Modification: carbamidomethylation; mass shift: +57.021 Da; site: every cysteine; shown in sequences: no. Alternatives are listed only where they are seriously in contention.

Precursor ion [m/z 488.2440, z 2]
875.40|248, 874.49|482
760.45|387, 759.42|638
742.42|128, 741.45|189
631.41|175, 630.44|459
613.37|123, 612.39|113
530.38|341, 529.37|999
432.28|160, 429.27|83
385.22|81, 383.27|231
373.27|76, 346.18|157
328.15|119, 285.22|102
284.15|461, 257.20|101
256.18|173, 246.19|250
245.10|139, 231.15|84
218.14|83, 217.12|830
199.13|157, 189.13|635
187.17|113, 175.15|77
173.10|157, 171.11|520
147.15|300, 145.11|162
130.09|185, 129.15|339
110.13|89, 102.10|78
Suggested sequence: TDETPWVK
Confidence: 0.99
Theoretical neutral mass: 974.4709 Da
Matched intensity: 69%
Protein's organism: Nitrosopumilus maritimus
Order taken from the database: none
Fragment matches:
875.40|248 <y7 isotope>, 874.49|482 <y7>
760.45|387 <y6 isotope>, 759.42|638 <y6>
742.42|128 <unassigned>, 741.45|189 <y6-H2O>
631.41|175 <y5 isotope>, 630.44|459 <y5>
613.37|123 <y5-NH3>, 612.39|113 <y5-H2O>
530.38|341 <y4 isotope>, 529.37|999 <y4>
432.28|160 <y3>, 429.27|83 <unassigned>
385.22|81 <unassigned>, 383.27|231 <unassigned>
373.27|76 <unassigned>, 346.18|157 <b3>
328.15|119 <b3-H2O>, 285.22|102 <unassigned>
284.15|461 <unassigned>, 257.20|101 <unassigned>
256.18|173 <unassigned>, 246.19|250 <y2>
245.10|139 <unassigned>, 231.15|84 <unassigned>
218.14|83 <unassigned>, 217.12|830 <b2>
199.13|157 <b2-H2O>, 189.13|635 <a2>
187.17|113 <unassigned>, 175.15|77 <unassigned>
173.10|157 <unassigned>, 171.11|520 <unassigned>
147.15|300 <y1>, 145.11|162 <unassigned>
130.09|185 <unassigned>, 129.15|339 <y1-H2O>
110.13|89 <unassigned>, 102.10|78 <unassigned>

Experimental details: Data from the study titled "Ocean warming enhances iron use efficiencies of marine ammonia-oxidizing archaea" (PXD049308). The sample comes from Nitrosopumilus maritimus SCM1. The study asks how growth temperature and iron availability interact to shape iron requirements and iron use efficiency in the marine ammonia-oxidizing archaeon Nitrosopumilus maritimus SCM1. Cultures were grown at 23, 27 and 32 °C under low-iron (250 nM) and high-iron (1.25 µM) conditions, and whole-cell proteomes were compared. Sample details: strain: SCM1; material: whole cells; medium: trace metal clean medium with 1 mM ammonia. The proteins were cleaved with trypsin. Measurements were performed with Orbitrap Fusion as the instrument. Fragment tolerance: 0.5 m/z.